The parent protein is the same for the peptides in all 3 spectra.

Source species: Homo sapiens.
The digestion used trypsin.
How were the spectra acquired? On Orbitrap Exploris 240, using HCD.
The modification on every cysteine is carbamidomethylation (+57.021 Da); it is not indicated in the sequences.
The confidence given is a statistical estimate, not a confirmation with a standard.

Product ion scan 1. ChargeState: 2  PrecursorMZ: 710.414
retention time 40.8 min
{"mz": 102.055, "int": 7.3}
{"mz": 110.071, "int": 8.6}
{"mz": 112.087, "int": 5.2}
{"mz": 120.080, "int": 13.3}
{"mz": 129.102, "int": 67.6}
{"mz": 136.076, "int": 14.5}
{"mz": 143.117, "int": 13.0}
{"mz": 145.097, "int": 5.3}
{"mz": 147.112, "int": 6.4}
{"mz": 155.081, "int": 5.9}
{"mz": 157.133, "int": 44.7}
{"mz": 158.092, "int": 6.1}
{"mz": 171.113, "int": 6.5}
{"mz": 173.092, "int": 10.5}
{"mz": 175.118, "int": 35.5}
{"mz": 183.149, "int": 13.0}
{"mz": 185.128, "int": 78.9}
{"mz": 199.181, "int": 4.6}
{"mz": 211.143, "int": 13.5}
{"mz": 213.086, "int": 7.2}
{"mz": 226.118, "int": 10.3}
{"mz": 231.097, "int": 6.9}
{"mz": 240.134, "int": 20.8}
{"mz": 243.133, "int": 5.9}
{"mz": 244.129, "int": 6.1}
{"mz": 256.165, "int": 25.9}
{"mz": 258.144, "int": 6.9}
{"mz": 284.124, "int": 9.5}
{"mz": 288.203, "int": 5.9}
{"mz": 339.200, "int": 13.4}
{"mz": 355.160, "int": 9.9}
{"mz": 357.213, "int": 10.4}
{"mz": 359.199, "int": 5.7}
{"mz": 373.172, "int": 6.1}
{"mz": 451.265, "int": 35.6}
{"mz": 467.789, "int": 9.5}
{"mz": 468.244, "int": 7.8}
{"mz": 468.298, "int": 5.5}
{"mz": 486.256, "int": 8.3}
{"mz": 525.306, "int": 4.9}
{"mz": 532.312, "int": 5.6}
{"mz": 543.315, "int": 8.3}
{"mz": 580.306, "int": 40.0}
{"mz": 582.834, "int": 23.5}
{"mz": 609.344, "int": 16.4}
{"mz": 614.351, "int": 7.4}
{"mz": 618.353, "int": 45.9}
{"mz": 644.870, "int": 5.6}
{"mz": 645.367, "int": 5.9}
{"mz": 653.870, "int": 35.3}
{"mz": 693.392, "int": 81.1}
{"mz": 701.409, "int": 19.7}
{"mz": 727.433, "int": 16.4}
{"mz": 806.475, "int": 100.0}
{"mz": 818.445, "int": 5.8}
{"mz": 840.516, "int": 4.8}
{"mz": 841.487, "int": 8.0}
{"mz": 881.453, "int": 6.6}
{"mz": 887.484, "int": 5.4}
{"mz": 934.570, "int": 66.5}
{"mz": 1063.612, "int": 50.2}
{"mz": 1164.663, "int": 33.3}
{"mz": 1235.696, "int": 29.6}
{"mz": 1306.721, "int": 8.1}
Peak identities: 175.118 (y(1)), 288.203 (y(2)), 451.265 (y(3)), 580.306 (y(4)), 693.392 (y(5)), 806.475 (y(6)), 934.570 (y(7)), 467.789 (y(7)²⁺), 1063.612 (y(8)), 532.312 (y(8)²⁺), 1164.663 (y(9)), 582.834 (y(9)²⁺), 1235.696 (y(10)), 618.353 (y(10)²⁺), 1306.721 (y(11)), 653.870 (y(11)²⁺), 185.128 (b(2)), 256.165 (b(3)), 357.213 (b(4)), 486.256 (b(5)), 614.351 (b(6)), 727.433 (b(7)), 840.516 (b(8)), 158.092 (y(1)-NH3), 609.344 (y(10)-H2O²⁺), 644.870 (y(11)-H2O²⁺), 339.200 (b(4)-H2O), 468.244 (b(5)-H2O), 157.133 (a(2)), 701.409 (prec-H2O²⁺), 145.097 (int AT-CO), 155.081 (int AT-H2O), 173.092 (int AT), 213.086 (int TE-H2O), 226.118 (int AAT-H2O), 231.097 (int TE), 240.134 (int EK-H2O), 243.133 (int LE), 244.129 (int AAT), 258.144 (int EK), 373.172 (int AATE), 102.055 (E immonium), 112.087 (R-NH3 immonium), 136.076 (Y immonium), 645.367 (y(11)-H2O²⁺ 13C)
Best match: LAATEKLLEYLR
Assignment confidence: 0.99
Next best: n/a

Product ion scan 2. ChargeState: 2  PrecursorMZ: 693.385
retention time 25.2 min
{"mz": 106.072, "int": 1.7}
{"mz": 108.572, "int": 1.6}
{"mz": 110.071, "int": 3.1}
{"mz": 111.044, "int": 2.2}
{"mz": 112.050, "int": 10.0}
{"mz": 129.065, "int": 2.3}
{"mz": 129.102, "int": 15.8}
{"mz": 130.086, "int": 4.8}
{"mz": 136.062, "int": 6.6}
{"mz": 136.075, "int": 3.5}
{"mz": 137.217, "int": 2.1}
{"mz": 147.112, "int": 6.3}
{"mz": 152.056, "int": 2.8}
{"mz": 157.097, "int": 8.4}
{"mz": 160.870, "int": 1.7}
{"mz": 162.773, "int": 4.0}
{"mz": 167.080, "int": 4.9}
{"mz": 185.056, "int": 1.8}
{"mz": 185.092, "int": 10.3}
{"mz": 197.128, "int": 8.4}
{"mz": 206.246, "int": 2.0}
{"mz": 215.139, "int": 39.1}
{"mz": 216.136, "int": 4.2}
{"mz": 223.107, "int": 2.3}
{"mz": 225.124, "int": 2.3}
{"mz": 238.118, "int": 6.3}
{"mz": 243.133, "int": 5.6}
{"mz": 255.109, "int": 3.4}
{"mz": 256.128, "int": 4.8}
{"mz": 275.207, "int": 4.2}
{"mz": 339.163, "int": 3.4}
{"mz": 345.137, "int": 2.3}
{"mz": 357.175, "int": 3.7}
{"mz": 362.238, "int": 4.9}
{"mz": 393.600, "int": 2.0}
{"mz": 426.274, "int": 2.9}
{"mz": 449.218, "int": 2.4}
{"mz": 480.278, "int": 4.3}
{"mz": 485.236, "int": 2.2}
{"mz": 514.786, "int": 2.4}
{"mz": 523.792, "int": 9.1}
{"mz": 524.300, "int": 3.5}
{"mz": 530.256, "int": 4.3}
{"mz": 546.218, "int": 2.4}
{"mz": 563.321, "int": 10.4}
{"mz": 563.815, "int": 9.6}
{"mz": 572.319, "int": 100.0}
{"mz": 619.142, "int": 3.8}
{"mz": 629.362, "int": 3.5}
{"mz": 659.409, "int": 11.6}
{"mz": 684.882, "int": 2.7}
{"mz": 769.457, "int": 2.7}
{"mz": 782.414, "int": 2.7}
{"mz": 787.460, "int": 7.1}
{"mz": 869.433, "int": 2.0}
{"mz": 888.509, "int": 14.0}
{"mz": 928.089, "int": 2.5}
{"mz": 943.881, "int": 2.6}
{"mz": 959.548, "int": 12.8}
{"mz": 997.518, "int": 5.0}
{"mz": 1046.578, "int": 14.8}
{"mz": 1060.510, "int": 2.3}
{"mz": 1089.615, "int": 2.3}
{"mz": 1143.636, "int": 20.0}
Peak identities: 147.112 (y(1)), 275.207 (y(2)), 362.238 (y(3)), 659.409 (y(6)), 787.460 (y(7)), 888.509 (y(8)), 959.548 (y(9)), 480.278 (y(9)²⁺), 1046.578 (y(10)), 523.792 (y(10)²⁺), 1143.636 (y(11)), 572.319 (y(11)²⁺), 243.133 (b(2)), 129.102 (y(1)-H2O), 130.086 (y(1)-NH3), 769.457 (y(7)-H2O), 514.786 (y(10)-H2O²⁺), 563.321 (y(11)-H2O²⁺), 225.124 (b(2)-H2O), 215.139 (a(2)), 157.097 (int PS-CO), 167.080 (int PS-H2O), 185.092 (int PS), 238.118 (int PSA-H2O), 256.128 (int PSA), 357.175 (int PSAT), 485.236 (int PSATQ)
Best match: EIPSATQSPISKK
Assignment confidence: 0.99
Next best: n/a

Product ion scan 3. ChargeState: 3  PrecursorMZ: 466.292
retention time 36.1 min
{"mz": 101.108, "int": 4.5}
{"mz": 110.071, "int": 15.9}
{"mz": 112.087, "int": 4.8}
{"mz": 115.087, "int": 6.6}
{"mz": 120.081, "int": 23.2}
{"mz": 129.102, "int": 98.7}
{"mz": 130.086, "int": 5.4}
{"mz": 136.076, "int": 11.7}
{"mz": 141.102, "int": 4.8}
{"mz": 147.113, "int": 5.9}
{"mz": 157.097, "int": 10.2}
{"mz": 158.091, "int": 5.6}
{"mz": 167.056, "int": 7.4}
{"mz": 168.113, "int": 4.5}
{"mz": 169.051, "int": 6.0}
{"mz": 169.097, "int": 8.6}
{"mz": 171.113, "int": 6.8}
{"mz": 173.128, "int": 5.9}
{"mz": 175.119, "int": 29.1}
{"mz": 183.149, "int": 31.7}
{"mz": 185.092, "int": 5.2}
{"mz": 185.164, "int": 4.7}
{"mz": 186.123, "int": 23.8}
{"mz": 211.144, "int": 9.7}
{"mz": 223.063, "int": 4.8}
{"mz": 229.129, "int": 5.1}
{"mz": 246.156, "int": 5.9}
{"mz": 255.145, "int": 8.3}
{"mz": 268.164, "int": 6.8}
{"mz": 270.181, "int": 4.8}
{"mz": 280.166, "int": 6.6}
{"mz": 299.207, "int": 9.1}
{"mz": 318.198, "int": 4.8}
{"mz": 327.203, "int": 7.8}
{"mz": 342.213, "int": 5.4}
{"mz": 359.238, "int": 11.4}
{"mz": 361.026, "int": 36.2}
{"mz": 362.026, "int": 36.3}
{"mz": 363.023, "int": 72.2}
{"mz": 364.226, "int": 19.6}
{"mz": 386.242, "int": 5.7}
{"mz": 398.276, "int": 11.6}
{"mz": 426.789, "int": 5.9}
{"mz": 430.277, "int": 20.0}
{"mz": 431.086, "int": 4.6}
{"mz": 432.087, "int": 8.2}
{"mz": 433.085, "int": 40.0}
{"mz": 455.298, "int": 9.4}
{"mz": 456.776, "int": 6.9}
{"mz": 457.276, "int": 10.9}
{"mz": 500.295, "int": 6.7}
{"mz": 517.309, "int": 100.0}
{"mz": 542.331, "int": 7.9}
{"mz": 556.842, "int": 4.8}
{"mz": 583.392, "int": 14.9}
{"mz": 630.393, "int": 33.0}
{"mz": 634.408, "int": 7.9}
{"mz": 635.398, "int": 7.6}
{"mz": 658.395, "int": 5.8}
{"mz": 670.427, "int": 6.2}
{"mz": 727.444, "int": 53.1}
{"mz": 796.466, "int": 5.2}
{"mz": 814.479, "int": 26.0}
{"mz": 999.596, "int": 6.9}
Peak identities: 175.119 (y(1)), 246.156 (y(2)), 359.238 (y(3)), 430.277 (y(4)), 517.309 (y(5)), 630.393 (y(6)), 727.444 (y(7)), 364.226 (y(7)²⁺), 814.479 (y(8)), 999.596 (y(10)), 556.842 (y(11)²⁺), 186.123 (b(2)), 398.276 (b(4)), 455.298 (b(5)), 583.392 (b(6)), 670.427 (b(7)), 158.091 (y(1)-NH3), 229.129 (y(2)-NH3), 342.213 (y(3)-NH3), 796.466 (y(8)-H2O), 168.113 (b(2)-H2O), 169.097 (b(2)-NH3), 268.164 (b(3)-NH3), 327.203 (b(7)-NH3²⁺), 101.108 (a(1)), 129.102 (int GV-CO), 157.097 (int GV), 171.113 (int LG), 183.149 (int PL-CO), 185.092 (int SP), 211.144 (int PL), 270.181 (int GVL), 299.207 (int LGK), 386.242 (int LGKS), 112.087 (R-NH3 immonium)
Best match: KGVLGKSPLSALAR
Assignment confidence: 0.99
Next best: n/a

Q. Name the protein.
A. Myb-binding protein 1A (MYBBP1A, Q9BQG0).

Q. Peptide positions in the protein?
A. LAATEKLLEYLR (51-62), EIPSATQSPISKK (1156-1168), KGVLGKSPLSALAR (1284-1297).

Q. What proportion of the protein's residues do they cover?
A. 39 of 1328 residues covered (3%).